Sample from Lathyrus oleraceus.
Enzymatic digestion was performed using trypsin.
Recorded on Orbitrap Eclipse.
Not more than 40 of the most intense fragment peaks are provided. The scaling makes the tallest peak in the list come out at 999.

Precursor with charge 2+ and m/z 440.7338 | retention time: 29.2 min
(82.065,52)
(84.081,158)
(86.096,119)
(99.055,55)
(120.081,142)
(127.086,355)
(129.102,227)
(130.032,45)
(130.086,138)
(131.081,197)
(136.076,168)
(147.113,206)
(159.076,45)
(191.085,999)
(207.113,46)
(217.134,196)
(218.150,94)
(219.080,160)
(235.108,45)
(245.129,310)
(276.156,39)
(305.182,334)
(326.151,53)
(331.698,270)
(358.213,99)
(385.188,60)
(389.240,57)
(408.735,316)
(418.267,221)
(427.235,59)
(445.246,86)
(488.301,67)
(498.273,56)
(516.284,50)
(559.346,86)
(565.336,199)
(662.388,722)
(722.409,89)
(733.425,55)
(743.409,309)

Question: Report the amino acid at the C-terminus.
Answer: K (lysine).

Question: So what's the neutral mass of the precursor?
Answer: First m/z − 1.00728, then × 2: 879.453 Da.

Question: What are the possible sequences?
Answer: M(ox)APFISAK (0.99)

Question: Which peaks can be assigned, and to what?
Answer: y1+ +K at 147.113, y2+ +A at 218.150, y3+ +S at 305.182, y4+ +I at 418.267, y5+ +F at 565.336, y6+ +P at 662.388, y6++ at 331.698, y7+ +A at 733.425, b2+ +M(ox)A at 219.080, y1-H2O+ at 129.102, y1-NH3+ at 130.086, y7-H2O++ at 358.213, a2+ at 191.085, precursor-CH4SO++ at 408.735, internal-SA-CO at 131.081, internal-SA at 159.076, internal-PF-CO at 217.134, internal-PF at 245.129, internal-PFIS at 445.246, internal-PFISA at 516.284, Imm-K-NH3 at 84.081, Imm-L/I at 86.096, Imm-F at 120.081